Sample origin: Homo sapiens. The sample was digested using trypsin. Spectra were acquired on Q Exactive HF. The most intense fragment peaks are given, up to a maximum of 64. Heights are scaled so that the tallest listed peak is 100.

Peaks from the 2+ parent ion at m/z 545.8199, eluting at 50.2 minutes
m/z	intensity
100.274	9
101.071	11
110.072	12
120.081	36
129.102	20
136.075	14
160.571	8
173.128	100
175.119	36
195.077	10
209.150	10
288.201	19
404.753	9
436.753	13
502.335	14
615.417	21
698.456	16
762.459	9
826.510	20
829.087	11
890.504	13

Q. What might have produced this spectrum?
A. SIQM[Oxidation]LTLLR
Confidence in the match: 0.99

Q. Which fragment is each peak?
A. a2 at 173.128; y1 at 175.119; y5 at 615.417; y7-CH4SO at 826.510; y2 at 288.201; y6-CH4SO at 698.456; y4 at 502.335; y7-H2O++ at 436.753; y7 at 890.504; Q immonium at 101.071; y6 at 762.459

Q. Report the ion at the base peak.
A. Assignment for m/z 173.128: a2, i.e. the first 2 residues (SI), charge 1+, minus CO.

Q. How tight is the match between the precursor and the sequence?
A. m/z (calc) = 545.8181; error = +3.3 ppm.

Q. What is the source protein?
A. Transmembrane emp24 domain-containing protein 1 (TMED1, Q13445), residues 168 to 176.